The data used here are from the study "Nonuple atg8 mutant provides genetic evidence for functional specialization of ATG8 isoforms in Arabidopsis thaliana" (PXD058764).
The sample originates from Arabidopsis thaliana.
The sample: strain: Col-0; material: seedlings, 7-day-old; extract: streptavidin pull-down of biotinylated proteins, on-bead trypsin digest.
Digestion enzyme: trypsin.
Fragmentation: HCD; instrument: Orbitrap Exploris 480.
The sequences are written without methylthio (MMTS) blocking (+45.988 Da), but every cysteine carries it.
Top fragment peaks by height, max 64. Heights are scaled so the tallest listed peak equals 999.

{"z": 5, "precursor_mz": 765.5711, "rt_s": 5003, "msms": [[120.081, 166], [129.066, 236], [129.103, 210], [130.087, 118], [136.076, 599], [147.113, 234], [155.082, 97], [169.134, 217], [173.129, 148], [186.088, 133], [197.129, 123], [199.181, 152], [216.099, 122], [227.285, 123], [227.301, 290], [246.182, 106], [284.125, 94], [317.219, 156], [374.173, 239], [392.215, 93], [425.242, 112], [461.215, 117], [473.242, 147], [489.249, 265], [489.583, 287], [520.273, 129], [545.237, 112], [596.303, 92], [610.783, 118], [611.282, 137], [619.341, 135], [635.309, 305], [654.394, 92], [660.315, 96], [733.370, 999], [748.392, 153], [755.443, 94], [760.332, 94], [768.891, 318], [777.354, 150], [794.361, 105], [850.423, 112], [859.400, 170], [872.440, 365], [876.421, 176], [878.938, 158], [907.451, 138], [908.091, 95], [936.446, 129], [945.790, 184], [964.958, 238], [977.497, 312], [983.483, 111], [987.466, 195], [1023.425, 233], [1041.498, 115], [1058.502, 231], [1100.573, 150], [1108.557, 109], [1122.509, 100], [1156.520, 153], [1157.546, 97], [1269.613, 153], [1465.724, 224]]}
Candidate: GAANFTSQVIIM[Oxidation]NHPGQIGN[Deamidated]GYAPVLDCHTSHIAVK
Est. probability: 50%
Runners-up: GAANFTSQVIIMNHP[Oxidation]GQIGN[Deamidated]GYAPVLDCHTSHIAVK, 35%; GAANFTSQVIIMNH[Oxidation]PGQIGN[Deamidated]GYAPVLDCHTSHIAVK, 15%
Positional isomers that this scan does not fully resolve.
Peak assignments (first sequence): 120.08: imm(F), 129.07: b2, 129.10: y1-H2O, 130.09: y1-NH3, 136.08: imm(Y), 147.11: y1, 155.08: internal PG, 169.13: internal PV-CO, 186.09: internal AN, 197.13: internal PV, 216.10: internal SQ, 246.18: y2, 317.22: y3, 425.24: internal PVLD, 461.22: b5, 489.25: y13+++, 489.58: y13+++ M+1, 545.24: b6-NH3, 635.31: y11++, 654.39: y6, 733.37: y13++, 755.44: y7, 760.33: b8-NH3, 768.89: y14++, 777.35: b8, 850.42: y15++, 859.40: b9-NH3, 876.42: b9, 878.94: y16++, 908.09: y25+++, 936.45: y17++, 945.79: y26+++, 964.96: y18++, 983.48: y27+++, 1041.50: y9, 1156.52: y10, 1269.61: y11, 1465.72: y13